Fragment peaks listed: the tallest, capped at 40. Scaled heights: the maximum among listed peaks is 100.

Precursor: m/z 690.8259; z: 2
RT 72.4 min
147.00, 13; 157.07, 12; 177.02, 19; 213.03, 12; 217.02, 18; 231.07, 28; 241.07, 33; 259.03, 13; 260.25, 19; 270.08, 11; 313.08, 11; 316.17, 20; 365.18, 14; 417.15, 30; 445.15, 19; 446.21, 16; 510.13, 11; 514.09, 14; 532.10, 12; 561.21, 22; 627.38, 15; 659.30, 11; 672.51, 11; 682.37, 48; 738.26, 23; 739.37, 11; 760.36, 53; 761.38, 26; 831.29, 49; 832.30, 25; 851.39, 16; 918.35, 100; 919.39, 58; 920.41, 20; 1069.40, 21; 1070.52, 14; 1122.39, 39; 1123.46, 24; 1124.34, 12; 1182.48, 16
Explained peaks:
- 147.00: y1+
- 260.25: y2+
- 561.21: y4+
- 760.36: y6+
- 831.29: y7+
- 918.35: y8+
- 1122.39: y10+
- 259.03: b2+
- 316.17: b3+
- 241.07: b2-H2O+
- 445.15: b4-H2O+
- 532.10: b5-H2O+
- 231.07: a2+
- 761.38: y6+ iso1
- 832.30: y7+ iso1
- 919.39: y8+ iso1
- 1123.46: y10+ iso1
Match: EEGFSAAQDWIK 0.99
Molecular formula: C62H89N15O21
Share of listed intensity explained: 59%
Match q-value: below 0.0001
Neutral mass: 1379.637 Da
Stretches of unproven order: A7-Q8, D9-W10

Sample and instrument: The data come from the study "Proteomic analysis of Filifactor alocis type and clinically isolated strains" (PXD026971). Sample organism: Filifactor alocis. Sample details: material: cells; medium: fastidious anaerobe agar; time: 3 days; extract: tryptic digest (PreOmics iST). Digestion enzyme: trypsin. Instrument: Orbitrap Fusion; fragmentation: HCD. Fragments were measured at unit resolution, so match them within 0.5 m/z.